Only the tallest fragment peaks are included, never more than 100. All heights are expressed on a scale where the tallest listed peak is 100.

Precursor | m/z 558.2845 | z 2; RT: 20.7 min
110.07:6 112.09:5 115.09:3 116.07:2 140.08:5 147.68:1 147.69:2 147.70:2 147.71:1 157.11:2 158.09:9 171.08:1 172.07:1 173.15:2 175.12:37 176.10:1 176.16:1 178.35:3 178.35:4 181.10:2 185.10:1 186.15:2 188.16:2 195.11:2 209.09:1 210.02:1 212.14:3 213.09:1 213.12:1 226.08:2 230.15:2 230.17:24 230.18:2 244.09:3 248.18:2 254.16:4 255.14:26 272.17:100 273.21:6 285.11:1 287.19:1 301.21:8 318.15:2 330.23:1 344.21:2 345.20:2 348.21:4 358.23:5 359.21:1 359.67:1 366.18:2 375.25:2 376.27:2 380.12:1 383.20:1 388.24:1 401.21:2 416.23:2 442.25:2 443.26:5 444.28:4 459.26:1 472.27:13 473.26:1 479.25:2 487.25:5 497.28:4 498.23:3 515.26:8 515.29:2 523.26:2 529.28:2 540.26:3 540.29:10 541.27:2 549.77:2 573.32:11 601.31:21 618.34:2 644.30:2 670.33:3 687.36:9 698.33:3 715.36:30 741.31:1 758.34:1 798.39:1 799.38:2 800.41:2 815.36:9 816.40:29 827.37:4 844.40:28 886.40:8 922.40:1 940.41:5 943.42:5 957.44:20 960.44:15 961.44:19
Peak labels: 175.12 (y_1); 272.17 (y_2); 401.21 (y_3); 515.26 (y_4); 644.30 (y_5); 758.34 (y_6); 815.36 (y_7); 301.21 (b_1); 358.23 (b_2); 472.27 (b_3); 601.31 (b_4); 715.36 (b_5); 844.40 (b_6); 157.11 (y_1-H2O); 158.09 (y_1-NH3); 254.16 (y_2-H2O); 255.14 (y_2-NH3); 383.20 (y_3-H2O); 498.23 (y_4-NH3); 741.31 (y_6-NH3); 698.33 (b_5-NH3); 827.37 (b_6-NH3); 273.21 (a_1); 330.23 (a_2); 444.28 (a_3); 573.32 (a_4); 687.36 (a_5); 816.40 (a_6); 549.77 (precursor-NH3(2+)); 172.07 (internal-GN); 226.08 (internal-NE-H2O); 244.09 (internal-NE); 112.09 (R-NH3 immonium); 230.17 (whole tag)
Proposed peptide: [+229.1629]-AGNENEPR (0.99)
Mods: a TMT 6/10/11-plex tag on the N-terminus
Explained intensity: 66%
Bonds covered: 7 of 7
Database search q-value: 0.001
Observed mass: 1114.554 Da
Cleavage: one end was not made by the enzyme

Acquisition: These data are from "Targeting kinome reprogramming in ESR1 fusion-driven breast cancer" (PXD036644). The study's record names Homo sapiens and Mus musculus. Sample conditions: material: patient-derived xenograft tumor; clinical group: ER-positive breast cancer; fraction: 04. Digest: trypsin. Precursors were fragmented using HCD; instrument: LTQ Orbitrap.